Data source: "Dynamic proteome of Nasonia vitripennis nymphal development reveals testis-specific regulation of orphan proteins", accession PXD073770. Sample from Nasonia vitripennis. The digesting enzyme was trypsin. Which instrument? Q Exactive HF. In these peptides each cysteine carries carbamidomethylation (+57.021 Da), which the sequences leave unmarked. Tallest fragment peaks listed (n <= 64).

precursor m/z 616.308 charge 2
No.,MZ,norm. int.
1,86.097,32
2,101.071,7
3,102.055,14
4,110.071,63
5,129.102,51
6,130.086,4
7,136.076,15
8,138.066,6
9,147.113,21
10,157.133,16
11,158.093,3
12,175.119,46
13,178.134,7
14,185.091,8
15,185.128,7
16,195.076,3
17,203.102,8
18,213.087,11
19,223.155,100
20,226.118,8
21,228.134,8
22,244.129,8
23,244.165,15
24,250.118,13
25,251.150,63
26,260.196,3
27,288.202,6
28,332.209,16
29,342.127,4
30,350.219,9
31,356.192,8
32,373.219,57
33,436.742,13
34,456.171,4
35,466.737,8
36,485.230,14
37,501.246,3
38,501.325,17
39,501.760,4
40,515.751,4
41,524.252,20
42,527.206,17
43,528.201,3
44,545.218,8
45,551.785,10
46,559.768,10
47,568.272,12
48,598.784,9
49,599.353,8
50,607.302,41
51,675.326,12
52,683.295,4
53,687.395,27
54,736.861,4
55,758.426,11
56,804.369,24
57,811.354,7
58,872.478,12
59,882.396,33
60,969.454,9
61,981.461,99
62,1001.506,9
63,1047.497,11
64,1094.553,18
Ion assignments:
Imm-L/I 86.10
Imm-Q 101.07
Imm-E 102.06
Imm-H 110.07
Imm-Y 136.08
y1-NH3 158.09
y1 175.12
a2 223.16
b2 251.15
b3-H2O 332.21
b3 350.22
y4 568.27
parent-H2O++ 607.30
y5 683.30
y6 811.35
y7 882.40
y8 981.46
y9 1094.55
Potential peptides: {"HIVAQDETYR": "confident, 99%"}
Formula: C53H82N16O18
Calculated monoisotopic mass: 1230.5993 Da
Intensity explained: 52%
Measured neutral mass: 1230.601 Da